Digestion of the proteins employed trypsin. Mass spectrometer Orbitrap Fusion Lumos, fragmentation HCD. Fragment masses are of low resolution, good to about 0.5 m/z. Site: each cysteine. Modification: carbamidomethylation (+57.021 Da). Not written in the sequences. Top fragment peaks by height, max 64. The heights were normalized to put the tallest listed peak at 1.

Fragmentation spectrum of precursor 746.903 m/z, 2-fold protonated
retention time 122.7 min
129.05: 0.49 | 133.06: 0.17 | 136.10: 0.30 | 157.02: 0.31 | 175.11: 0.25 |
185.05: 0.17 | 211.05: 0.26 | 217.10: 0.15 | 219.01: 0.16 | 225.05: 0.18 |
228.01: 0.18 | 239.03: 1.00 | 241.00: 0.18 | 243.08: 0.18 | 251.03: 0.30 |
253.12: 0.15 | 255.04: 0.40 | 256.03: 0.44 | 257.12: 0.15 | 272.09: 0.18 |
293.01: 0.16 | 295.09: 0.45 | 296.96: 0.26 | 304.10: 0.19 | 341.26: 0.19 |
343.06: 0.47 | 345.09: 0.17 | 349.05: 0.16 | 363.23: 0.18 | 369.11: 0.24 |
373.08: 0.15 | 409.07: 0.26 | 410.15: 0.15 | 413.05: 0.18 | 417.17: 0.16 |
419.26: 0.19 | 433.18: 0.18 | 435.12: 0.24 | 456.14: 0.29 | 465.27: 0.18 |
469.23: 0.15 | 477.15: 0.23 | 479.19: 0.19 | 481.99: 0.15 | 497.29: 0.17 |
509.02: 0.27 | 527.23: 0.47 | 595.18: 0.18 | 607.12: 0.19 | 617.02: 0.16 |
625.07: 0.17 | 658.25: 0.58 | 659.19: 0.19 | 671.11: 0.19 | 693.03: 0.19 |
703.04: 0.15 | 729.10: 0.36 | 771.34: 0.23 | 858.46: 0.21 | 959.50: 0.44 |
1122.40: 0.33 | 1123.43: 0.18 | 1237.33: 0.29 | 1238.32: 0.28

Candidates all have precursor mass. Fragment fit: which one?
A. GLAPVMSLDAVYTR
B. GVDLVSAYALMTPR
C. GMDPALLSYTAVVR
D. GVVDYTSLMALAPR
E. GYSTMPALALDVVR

D - GVVDYTSLMALAPR. b and y ions matched to peaks: 2 for A, 5 for B, 4 for C, 13 for D and 4 for E.

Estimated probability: 99%
Peaks accounted for:
658.25 y6
129.05 a2
343.06 y3
527.23 y5
256.03 b3
959.50 y9
255.04 y2-NH3
1122.40 y10
157.02 b2
136.10 Imm-Y
456.14 y4
175.11 y1
771.34 y7
858.46 y8
607.12 a6
659.19 y6 isotope
272.09 y2
228.01 a3
1123.43 y10 isotope